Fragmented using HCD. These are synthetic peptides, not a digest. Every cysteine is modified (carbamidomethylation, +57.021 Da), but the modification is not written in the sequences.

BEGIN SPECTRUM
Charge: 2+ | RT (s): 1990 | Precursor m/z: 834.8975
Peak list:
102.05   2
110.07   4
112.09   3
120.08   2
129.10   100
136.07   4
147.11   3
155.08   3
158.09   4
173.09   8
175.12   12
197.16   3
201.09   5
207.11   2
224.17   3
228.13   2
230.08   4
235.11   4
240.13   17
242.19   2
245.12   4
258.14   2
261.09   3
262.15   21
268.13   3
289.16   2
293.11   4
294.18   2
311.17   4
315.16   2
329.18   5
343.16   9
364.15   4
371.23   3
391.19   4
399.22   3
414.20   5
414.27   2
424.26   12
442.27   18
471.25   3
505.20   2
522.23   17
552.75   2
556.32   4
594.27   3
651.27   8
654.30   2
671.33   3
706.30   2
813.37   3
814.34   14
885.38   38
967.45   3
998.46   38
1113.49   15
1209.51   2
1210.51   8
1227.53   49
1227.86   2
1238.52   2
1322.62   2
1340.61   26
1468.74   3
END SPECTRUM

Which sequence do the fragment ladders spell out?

The precursor, m/z 834.8975 with charge state 2+, has neutral mass 1667.780 Da.

We read the y series from the C-terminus, starting from water plus a proton (19.018):
y1 175.12: +156.10 = R
y2 262.15: +87.03 = S
y3 391.19: +129.04 = E
y4 522.23: +131.04 = M
y5 651.27: +129.04 = E
y6 814.34: +163.07 = Y
y7 885.38: +71.04 = A
y8 998.46: +113.08 = L/I
y9 1113.49: +115.03 = D
y10 1227.53: +114.04 = N
y11 1340.61: +113.08 = L/I
Delta mass, final y ion to intact peptide (MH+): 328.18 = an unresolved gap

b-ion series, N-terminus onward, starting at 1.007 (a proton):
b2 201.09: +200.08 = possibly A + E
b3 329.18: +128.09 = K
b4 442.27: +113.09 = L/I
b6 671.33: +229.06 = possibly D + N

So far the sequence reads [200.08 Da]KLNDLAYEMESR, with masses in place of the unread parts. Any L could be I.

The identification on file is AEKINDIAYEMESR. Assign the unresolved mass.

200.08 = AE (calculated 200.080)
Its calculated mass is 1667.782 Da, and the precursor gives 1667.780.

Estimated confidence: high
Matched peaks: 102.05 immonium E, 112.09 immonium R-NH3, 136.07 immonium Y, 158.09 y1-NH3, 173.09 a2, 175.12 y1, 201.09 b2, 207.11 internal AY-CO, 228.13 internal IN, 230.08 internal ND, 235.11 internal AY, 240.13 internal EK-H2O, 242.19 internal KI, 245.12 y2-NH3, 258.14 internal EK, 262.15 y2, 293.11 internal YE, 311.17 b3-H2O, 329.18 b3, 343.16 internal IND, 364.15 internal AYE, 371.23 internal EKI, 391.19 y3, 414.20 internal NDIA, 414.27 a4, 424.26 b4-H2O, 442.27 b4, 471.25 internal KIND, 505.20 y4-NH3, 522.23 y4, 651.27 y5, 654.30 b6-NH3, 671.33 b6, 814.34 y6, 885.38 y7, 998.46 y8, 1113.49 y9, 1210.51 y10-NH3, 1227.53 y10, 1322.62 y11-H2O, 1340.61 y11